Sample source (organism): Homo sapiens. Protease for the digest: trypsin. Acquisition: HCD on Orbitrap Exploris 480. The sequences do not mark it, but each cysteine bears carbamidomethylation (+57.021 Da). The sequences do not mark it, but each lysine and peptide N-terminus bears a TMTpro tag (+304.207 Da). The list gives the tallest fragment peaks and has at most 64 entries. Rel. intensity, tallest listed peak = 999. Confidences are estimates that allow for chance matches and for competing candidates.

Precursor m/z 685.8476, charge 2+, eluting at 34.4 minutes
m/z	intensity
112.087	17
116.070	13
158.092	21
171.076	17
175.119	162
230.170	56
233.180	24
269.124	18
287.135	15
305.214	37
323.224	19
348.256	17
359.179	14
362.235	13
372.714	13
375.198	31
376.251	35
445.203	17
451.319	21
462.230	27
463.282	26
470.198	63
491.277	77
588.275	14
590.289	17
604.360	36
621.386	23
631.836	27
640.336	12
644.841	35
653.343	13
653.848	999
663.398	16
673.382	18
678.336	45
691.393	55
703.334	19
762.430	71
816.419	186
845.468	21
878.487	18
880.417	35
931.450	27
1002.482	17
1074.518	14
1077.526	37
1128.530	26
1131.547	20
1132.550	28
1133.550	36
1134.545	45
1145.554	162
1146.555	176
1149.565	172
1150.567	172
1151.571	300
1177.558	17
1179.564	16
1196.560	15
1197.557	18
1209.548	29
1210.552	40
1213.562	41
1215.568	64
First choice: ADLSAM(ox)SAER, probability 99%
Chemical formula: C49[13C]7H96N14[15N]2O21S
Intensity explained: 51%
Bonds covered: 8 of 9
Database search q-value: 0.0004
From protein: Serpin B9 (SERPINB9, P50453)
Position in protein: 298-307
Residues whose order the peaks leave open: A8-E9
Interpreted peaks: 653.848 -> precursor-64^2+, 816.419 -> y8-64, 175.119 -> y1, 491.277 -> b2, 762.430 -> b5, 691.393 -> b4, 305.214 -> intact tag, 604.360 -> b3, 376.251 -> b1, 880.417 -> y8, 375.198 -> y3, 462.230 -> y4, 931.450 -> y9-64, 463.282 -> a2, 158.092 -> y1-17, 845.468 -> b6-64, 703.334 -> y7-64, 673.382 -> b4-18, 112.087 -> R-17 immonium, 445.203 -> y4-17, 348.256 -> a1, 663.398 -> a4, 287.135 -> y2-17